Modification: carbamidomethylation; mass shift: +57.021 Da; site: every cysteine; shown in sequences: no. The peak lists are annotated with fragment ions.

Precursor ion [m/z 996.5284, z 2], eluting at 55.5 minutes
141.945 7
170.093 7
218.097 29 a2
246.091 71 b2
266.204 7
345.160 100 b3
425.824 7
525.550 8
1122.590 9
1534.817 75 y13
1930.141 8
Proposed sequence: NMVIPDSLTTLLEYINR
Confidence: uncertain, 60%
Other contenders: none

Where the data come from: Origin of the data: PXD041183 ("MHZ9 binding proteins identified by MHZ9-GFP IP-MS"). Sample organism: Oryza sativa. The study identifies proteins that bind the rice protein MHZ9 by immunoprecipitation and mass spectrometry. Ethylene-treated etiolated seedlings expressing GFP-MHZ9 were to be compared with wild-type seedlings as negative control. Conditions of this sample: material: etiolated seedlings; treatment: ethylene; dose: 10 μL/L; time: 8 h ethylene, 2-day-old seedlings; extract: GFP-Trap immunoprecipitation. The digest was prepared with trypsin. What were the spectra measured on? Q Exactive.